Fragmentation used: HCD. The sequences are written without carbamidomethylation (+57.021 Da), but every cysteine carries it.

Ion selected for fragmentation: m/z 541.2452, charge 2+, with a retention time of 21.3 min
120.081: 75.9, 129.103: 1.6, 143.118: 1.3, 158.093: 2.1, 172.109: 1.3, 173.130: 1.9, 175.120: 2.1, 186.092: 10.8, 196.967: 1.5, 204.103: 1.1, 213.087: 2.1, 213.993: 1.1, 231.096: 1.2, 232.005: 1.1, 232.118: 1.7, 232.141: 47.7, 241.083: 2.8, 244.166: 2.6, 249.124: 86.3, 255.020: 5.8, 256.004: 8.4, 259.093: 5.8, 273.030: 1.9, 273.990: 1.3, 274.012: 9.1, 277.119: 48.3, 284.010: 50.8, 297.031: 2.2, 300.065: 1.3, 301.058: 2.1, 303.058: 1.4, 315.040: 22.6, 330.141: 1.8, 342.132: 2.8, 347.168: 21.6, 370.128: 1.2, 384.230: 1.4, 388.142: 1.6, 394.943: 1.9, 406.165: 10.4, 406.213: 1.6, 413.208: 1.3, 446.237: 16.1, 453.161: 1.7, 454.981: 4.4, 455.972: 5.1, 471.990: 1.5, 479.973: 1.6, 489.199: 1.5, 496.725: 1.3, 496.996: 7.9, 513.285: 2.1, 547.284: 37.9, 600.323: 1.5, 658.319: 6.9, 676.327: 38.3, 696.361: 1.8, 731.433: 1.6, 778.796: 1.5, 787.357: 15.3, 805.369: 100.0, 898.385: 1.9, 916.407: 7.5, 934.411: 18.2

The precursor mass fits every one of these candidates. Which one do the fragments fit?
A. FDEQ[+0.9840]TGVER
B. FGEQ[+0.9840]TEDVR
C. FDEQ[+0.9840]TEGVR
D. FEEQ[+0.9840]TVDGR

The answer is FEEQ[+0.9840]TVDGR, option D.

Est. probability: 99%
Identified fragments: 175.12 [y1] | 232.14 [y2] | 347.17 [y3] | 446.24 [y4] | 547.28 [y5] | 676.33 [y6] | 805.37 [y7] | 934.41 [y8] | 277.12 [b2] | 406.17 [b3] | 158.09 [y1-NH3] | 330.14 [y3-NH3] | 658.32 [y6-H2O] | 787.36 [y7-H2O] | 916.41 [y8-H2O] | 249.12 [a2] | 213.09 [int(Q[+0.9840]T-H2O)] | 231.10 [int(Q[+0.9840]T)] | 241.08 [int(EE-H2O)] | 259.09 [int(EE)] | 120.08 [immonium F]